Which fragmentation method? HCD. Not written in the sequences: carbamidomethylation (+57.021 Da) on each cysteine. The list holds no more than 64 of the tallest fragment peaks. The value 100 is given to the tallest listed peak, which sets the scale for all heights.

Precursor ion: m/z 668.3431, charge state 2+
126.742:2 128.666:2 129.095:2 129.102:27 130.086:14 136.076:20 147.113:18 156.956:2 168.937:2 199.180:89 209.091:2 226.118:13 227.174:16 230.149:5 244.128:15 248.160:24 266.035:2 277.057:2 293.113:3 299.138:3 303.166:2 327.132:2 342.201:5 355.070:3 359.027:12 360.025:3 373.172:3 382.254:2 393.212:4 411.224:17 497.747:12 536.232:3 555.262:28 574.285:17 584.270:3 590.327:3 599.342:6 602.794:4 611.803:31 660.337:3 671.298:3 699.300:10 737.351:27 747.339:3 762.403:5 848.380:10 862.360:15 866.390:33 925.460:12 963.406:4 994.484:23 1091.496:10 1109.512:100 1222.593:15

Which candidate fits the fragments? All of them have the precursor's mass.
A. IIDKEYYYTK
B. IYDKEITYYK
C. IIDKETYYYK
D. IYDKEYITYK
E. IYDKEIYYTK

Result: A, IIDKEYYYTK.

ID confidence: 99%
Fragment matches: y(1) at 147.113, y(2) at 248.160, y(3) at 411.224, y(4) at 574.285, y(5) at 737.351, y(6) at 866.390, y(7) at 994.484, y(7)^2 at 497.747, y(8) at 1109.512, y(8)^2 at 555.262, y(9) at 1222.593, y(9)^2 at 611.803, b(2) at 227.174, b(3) at 342.201, b(5) at 599.342, b(6) at 762.403, b(7) at 925.460, y(1)-H2O at 129.102, y(1)-NH3 at 130.086, y(2)-H2O at 230.149, y(3)-H2O at 393.212, y(6)-H2O at 848.380, y(8)-H2O at 1091.496, y(9)-H2O^2 at 602.794, a(2) at 199.180, internal DK at 244.128, internal EY at 293.113, internal YY-CO at 299.138, internal YY at 327.132, internal DKE at 373.172, internal DKEY at 536.232, internal KEYY at 584.270, Y immonium at 136.076